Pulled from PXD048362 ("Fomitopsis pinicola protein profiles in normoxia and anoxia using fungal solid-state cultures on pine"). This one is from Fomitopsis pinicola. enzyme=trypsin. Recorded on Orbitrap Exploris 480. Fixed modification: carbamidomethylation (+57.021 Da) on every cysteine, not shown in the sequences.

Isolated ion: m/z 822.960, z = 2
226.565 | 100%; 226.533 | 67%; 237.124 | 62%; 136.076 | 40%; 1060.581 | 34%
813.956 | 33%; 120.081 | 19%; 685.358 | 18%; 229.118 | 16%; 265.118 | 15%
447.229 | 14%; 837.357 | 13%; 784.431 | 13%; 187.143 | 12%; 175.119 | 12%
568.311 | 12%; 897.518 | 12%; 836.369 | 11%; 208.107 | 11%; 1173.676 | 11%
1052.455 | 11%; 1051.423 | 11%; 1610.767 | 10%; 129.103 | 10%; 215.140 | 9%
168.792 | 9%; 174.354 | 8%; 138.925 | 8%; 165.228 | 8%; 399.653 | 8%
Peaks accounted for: {"175.119": "y1 +R", "685.358": "y6", "784.431": "y7 +V", "897.518": "y8 +I", "1060.581": "y9 +Y", "1173.676": "y10 +I", "208.107": "b2-H2O", "568.311": "b5-NH3", "813.956": "precursor-H2O++", "120.081": "imm. F", "136.076": "imm. Y"}
Leading candidate: QPVFIYIVPNGELR 80%; QPIFVYIVPNGELR 10%
Measured neutral mass: 1643.905 Da